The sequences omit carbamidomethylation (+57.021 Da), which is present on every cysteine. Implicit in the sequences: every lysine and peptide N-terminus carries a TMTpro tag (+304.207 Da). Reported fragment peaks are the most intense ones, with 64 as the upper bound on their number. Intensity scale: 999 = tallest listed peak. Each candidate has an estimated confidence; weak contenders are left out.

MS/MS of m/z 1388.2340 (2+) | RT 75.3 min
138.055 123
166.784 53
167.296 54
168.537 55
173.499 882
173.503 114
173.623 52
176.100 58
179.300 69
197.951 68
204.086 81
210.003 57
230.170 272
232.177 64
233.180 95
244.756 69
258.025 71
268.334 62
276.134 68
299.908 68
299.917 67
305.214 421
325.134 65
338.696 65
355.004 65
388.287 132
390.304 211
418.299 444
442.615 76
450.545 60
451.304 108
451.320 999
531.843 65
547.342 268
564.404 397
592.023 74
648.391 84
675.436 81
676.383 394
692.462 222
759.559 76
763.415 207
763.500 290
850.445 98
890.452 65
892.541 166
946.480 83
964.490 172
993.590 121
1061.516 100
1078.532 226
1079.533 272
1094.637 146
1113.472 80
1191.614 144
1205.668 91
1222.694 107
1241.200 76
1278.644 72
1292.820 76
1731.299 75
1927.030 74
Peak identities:
- 451.32: y1
- 564.40: y2
- 692.46: y3
- 763.50: y4
- 892.54: y5
- 993.59: y6
- 1094.64: y7
- 1222.69: y8
- 418.30: b1
- 547.34: b2
- 676.38: b3
- 763.42: b4
- 850.45: b5
- 964.49: b6
- 1078.53: b7
- 1191.61: b8
- 1278.64: b9
- 675.44: y3-NH3
- 1205.67: y8-NH3
- 946.48: b6-H2O
- 1061.52: b7-NH3
- 390.30: a1
- 648.39: a3
- 276.13: internal QF
- 305.21: intact tag
- 1079.53: b7 M+1
Candidate sequences:
- LEESSNNLSQFQTTEAQLK (near certain, 99%)
Chemical formula: C107[13C]14H197N27[15N]4O42 | Monoisotopic mass: 2774.4583 Da

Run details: Taxonomy: Rattus norvegicus. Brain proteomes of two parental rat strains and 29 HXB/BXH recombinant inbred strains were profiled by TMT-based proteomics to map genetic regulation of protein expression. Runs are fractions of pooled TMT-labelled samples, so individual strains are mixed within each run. Recorded for this sample: material: whole brain. Proteins were digested with trypsin. Precursors were fragmented using HCD; instrument: Orbitrap Fusion.